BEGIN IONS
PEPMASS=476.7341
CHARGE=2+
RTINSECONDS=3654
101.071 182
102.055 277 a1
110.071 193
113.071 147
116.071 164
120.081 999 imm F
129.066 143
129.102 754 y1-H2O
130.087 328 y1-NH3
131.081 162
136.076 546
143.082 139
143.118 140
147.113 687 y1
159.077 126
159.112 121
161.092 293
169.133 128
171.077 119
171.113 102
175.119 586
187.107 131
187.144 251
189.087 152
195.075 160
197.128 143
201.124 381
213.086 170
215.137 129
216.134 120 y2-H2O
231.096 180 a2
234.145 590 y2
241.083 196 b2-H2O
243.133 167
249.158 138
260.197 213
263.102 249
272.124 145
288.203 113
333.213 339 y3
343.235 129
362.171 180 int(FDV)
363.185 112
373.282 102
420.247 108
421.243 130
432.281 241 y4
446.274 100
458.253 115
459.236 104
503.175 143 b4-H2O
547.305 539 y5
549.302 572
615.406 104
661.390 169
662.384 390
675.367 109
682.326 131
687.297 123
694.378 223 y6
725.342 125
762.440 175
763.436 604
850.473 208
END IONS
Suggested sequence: EEFDVVSK - 0.99
PTMs: none; Theoretical neutral mass: 951.4549 Da; Cleavages seen: 6 of 7; Measured neutral mass: 951.454 Da; Stretches of unproven order: none

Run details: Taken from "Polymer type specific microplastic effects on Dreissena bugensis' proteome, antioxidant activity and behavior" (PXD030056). Sample source (organism): Dreissena rostriformis bugensis. Recorded for this sample: material: digestive gland. Protease used: trypsin. Acquisition was done on Q Exactive HF-X.